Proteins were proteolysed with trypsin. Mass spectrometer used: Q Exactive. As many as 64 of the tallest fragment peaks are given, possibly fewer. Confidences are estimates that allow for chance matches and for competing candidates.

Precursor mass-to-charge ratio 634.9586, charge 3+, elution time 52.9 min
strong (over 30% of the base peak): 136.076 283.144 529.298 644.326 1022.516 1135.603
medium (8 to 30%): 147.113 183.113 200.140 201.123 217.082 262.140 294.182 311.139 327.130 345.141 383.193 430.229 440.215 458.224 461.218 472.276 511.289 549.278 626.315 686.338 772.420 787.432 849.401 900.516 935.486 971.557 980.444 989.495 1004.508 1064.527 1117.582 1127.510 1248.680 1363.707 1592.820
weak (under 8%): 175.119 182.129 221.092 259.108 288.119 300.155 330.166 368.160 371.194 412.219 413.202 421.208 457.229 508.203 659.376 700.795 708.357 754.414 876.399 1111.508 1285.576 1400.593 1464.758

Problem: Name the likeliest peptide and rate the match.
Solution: QVQFDSAFMYHYNPR (prob. 99%)

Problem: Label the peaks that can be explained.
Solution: 136.076 (immonium Y); 849.401 (y6); 686.338 (y5); 980.444 (y7); 1127.510 (y8); 549.278 (y4); 200.140 (a2); 1285.576 (y10); 1400.593 (y11); 175.119 (y1)
Probable second peptide in the scan: ADIALQEELIR (2+, m/z 635.85): 300.155 (b3); 371.194 (b4); 659.376 (y5); 787.432 (y6); 900.516 (y7); 971.557 (y8)